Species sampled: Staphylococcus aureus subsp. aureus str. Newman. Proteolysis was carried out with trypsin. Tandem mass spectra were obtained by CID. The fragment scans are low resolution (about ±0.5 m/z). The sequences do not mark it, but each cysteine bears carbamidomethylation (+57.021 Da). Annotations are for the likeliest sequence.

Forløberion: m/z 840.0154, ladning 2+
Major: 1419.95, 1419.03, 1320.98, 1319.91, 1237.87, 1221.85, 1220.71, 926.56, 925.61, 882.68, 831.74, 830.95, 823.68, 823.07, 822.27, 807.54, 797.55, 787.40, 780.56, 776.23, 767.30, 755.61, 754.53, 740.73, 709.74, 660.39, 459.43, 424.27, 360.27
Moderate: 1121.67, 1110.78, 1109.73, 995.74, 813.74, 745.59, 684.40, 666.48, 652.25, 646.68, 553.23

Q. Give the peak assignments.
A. 360.27 (y3 +VNK); 459.43 (y4 +V); 754.53 (y7 +PVV); 882.68 (y8 +K); 995.74 (y9 +L); 1109.73 (y10 +N); 1237.87 (y11 +Q); 740.73 (y13^2 +LE); 776.23 (y14^2 +A); 684.40 (b6); 797.55 (b7 +L); 925.61 (b8 +K); 1121.67 (b10 +PV); 1220.71 (b11 +V); 1319.91 (b12 +V); 1419.03 (b13 +V); 424.27 (b4-H2O); 666.48 (b6-H2O); 780.56 (b7-NH3); 767.30 (b14^2 or y14-H2O^2); 830.95 (p-H2O^2); 755.61 (y7+i); 926.56 (b8+i); 1110.78 (y10+i); 1221.85 (b11+i); 1320.98 (b12+i); 1419.95 (b13+i)

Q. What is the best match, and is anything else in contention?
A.
1. KALEQNLKPVVVVNK (confidence 0.99)

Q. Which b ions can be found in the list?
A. b6, b7, b8, b10, b11, b12 and b13.